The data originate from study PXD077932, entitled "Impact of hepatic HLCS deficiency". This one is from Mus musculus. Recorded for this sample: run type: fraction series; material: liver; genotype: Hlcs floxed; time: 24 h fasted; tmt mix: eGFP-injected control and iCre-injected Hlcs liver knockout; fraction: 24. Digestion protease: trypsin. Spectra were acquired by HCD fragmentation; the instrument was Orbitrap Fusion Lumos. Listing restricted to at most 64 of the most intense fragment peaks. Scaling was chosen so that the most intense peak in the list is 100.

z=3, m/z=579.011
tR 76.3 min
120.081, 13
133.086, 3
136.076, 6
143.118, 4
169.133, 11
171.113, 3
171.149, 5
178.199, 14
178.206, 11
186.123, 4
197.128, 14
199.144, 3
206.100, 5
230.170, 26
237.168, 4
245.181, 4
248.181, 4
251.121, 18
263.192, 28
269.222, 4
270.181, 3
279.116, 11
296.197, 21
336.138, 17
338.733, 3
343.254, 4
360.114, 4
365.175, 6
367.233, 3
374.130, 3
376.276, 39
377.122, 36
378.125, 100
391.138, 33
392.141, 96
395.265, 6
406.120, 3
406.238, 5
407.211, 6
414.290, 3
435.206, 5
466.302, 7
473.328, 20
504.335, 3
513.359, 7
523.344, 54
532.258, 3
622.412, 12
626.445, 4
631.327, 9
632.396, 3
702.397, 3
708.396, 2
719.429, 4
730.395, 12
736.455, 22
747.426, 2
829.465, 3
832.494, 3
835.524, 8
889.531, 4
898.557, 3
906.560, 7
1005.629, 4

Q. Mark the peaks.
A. 376.28 (y1+ +K[+229.1629]), 523.34 (y2+ +F), 622.41 (y3+ +V), 736.46 (y4+ +N), 835.52 (y5+ +V), 906.56 (y6+ +A), 1005.63 (y7+ +V), 279.12 (b2+ +MF), 336.14 (b3+ +G), 435.21 (b4+ +V), 532.26 (b5+ +P), 631.33 (b6+ +V), 730.40 (b7+ +V), 829.47 (b8+ +V), 719.43 (y4-NH3+), 889.53 (y6-NH3+), 251.12 (a2+), 407.21 (a4+), 702.40 (a7+), 270.18 (int. VVA), 296.20 (int. VPV), 395.27 (int. VPVV), 466.30 (int. PVVVA), 120.08 (imm(F)), 230.17 (intact tag)

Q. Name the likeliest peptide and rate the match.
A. MFGVPVVVAVNVFK[+229.1629] - almost certain

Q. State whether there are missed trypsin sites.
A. There are none.

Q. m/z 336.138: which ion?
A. m/z 336.138 is b3+: the first 3 residues (MFG), charge 1+.

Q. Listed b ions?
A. b2, b3, b4, b5, b6, b7 and b8.

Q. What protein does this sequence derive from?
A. C-1-tetrahydrofolate synthase, cytoplasmic (Mthfd1, Q922D8), residues 747 to 760.